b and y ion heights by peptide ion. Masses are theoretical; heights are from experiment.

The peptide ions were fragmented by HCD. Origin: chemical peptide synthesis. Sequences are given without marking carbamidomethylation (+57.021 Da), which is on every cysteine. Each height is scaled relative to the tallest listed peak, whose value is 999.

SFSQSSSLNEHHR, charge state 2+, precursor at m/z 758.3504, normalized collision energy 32
175.119 (556) y1
235.108 (489) b2
312.178 (272) y2
449.237 (375) y3
641.300 (563) y11^2
805.406 (357) y6
892.438 (436) y7
979.470 (633) y8
1066.502 (999) y9
1281.593 (388) y11

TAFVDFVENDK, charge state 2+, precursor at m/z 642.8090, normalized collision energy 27
147.113 (13) y1
173.092 (470) b2
262.140 (26) y2
320.160 (496) b3
376.183 (106) y3
376.185 (106) y6^2
419.229 (64) b4
433.698 (3) y7^2
483.232 (9) y8^2
505.225 (164) y4
534.256 (39) b5
556.767 (128) y9^2
592.285 (8) y10^2
604.294 (164) y5
681.324 (21) b6
751.362 (250) y6
780.393 (8) b7
866.389 (999) y7
965.457 (526) y8
1112.526 (467) y9
1183.563 (26) y10

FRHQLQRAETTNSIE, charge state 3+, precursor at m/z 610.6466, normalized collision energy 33
148.060 (522) y1
221.121 (2) b3^2
261.145 (126) y2
285.151 (16) b4^2
304.177 (37) b2
341.693 (14) b5^2
348.177 (6) y3
405.722 (7) b6^2
441.236 (16) b3
483.773 (29) b7^2
519.291 (13) b8^2
569.294 (19) b4
583.812 (106) b9^2
634.336 (93) b10^2
682.378 (12) b5
684.860 (255) b11^2
741.882 (705) b12^2
785.398 (999) b13^2
810.437 (10) b6
841.932 (138) y14^2
841.940 (138) b14^2

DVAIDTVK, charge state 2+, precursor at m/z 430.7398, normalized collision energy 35
147.113 (726) y1
215.103 (722) b2
246.181 (539) y2
286.140 (140) b3
347.229 (470) y3
462.256 (533) y4
575.340 (330) y5
646.377 (999) y6

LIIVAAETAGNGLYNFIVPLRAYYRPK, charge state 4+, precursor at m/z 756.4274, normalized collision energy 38
147.113 (40) y1
227.175 (999) b2
244.166 (122) y2
340.259 (368) b3
400.267 (22) y3
439.328 (85) b4
510.365 (62) b5
546.316 (18) y13^3
563.330 (29) y4
581.402 (63) b6
582.338 (302) y9^2
631.872 (287) y10^2
638.365 (24) y15^3
688.414 (435) y11^2
710.445 (34) b7
726.393 (41) y5
761.948 (364) y12^2
797.430 (81) y6
818.970 (671) y13^2
900.501 (749) y14^2
957.043 (128) y15^2
985.554 (208) y16^2
1042.576 (99) y17^2
1071.086 (220) y18^2
1106.605 (127) y19^2
1110.615 (61) b12
1157.129 (100) y20^2
1163.668 (44) y9
1221.650 (36) y21^2
1230.686 (17) b23^2
1257.169 (31) y22^2
1262.737 (25) y10
1292.687 (34) y23^2
1375.821 (11) y11

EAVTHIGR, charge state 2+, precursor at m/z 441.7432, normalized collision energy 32
175.119 (112) y1
201.087 (469) b2
232.140 (356) y2
241.645 (453) y4^2
292.169 (472) y5^2
300.155 (49) b3
341.703 (191) y6^2
345.224 (537) y3
377.222 (119) y7^2
401.203 (16) b4
482.283 (650) y4
538.262 (19) b5
583.331 (999) y5
651.346 (5) b6
682.399 (335) y6
708.367 (4) b7
753.437 (60) y7

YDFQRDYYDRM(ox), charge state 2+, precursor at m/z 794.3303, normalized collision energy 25
166.053 (41) y1
279.098 (48) b2
322.154 (235) y2
600.245 (25) y4
655.285 (999) y9^2
710.326 (26) b5
711.807 (190) b10^2
763.308 (198) y5
825.353 (212) b6
878.335 (58) y6
988.416 (63) b7
1151.479 (41) b8
1266.506 (308) b9

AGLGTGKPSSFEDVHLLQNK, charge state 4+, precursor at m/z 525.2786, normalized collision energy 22
129.066 (42) b2
147.113 (11) y1
242.150 (85) b3
261.156 (18) y2
299.171 (29) b4
341.698 (62) b8^2
400.219 (14) b5
426.259 (88) y7^2
502.264 (10) b11^2
505.260 (28) y13^3
548.293 (12) y9^2
566.965 (91) y15^3
585.336 (12) b7
600.648 (173) y16^3
619.655 (999) y17^3
624.299 (23) b13^2
651.334 (42) b19^3
657.350 (185) y18^3
665.344 (12) y11^2
676.357 (257) y19^3
682.388 (131) b8
752.441 (10) y6
757.386 (53) y13^2

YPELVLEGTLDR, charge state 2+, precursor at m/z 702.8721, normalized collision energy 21
175.119 (96) y1
261.123 (170) b2
290.146 (39) y2
390.166 (248) b3
403.230 (37) y3
503.250 (276) b4
504.278 (69) y4
561.299 (464) y5
572.814 (66) y10^2
602.318 (439) b5
621.340 (999) y11^2
690.342 (442) y6
715.403 (226) b6
803.426 (858) y7
844.445 (246) b7
901.467 (37) b8
902.494 (571) y8
1015.578 (247) y9
1115.598 (26) b10
1144.621 (338) y10
1230.625 (67) b11
1241.674 (35) y11

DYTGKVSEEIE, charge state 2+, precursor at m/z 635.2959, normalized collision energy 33
148.060 (999) y1
261.145 (426) y2
279.098 (288) b2
380.145 (110) b3
390.187 (13) y3
437.167 (31) b4
565.262 (98) b5
664.330 (252) b6
751.362 (75) b7
833.425 (19) y7
880.405 (127) b8
890.447 (118) y8
1009.447 (437) b9
1122.531 (30) b10

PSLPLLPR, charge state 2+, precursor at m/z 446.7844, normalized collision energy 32
175.119 (14) y1
185.092 (231) b2
272.172 (54) y2
298.176 (14) b3
298.200 (82) y5^2
354.742 (7) y6^2
385.256 (36) y3
395.229 (6) b4
498.340 (54) y4
595.393 (999) y5
708.477 (98) y6
795.509 (187) y7

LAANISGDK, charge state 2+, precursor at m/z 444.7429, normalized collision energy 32
147.113 (64) y1
185.128 (570) b2
256.166 (47) b3
260.142 (2) y5^2
262.140 (67) y2
317.164 (4) y6^2
319.161 (201) y3
352.682 (4) y7^2
370.208 (51) b4
406.193 (557) y4
483.293 (5) b5
519.277 (200) y5
633.320 (264) y6
704.357 (999) y7
775.394 (627) y8

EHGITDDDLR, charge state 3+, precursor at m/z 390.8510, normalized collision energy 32
175.119 (401) y1
267.109 (280) b2
288.203 (999) y2
317.146 (10) y5^2
324.130 (450) b3
403.230 (279) y3
437.214 (121) b4
518.257 (244) y4
521.252 (18) y9^2
538.262 (20) b5
633.284 (187) y5
653.289 (13) b6
734.332 (10) y6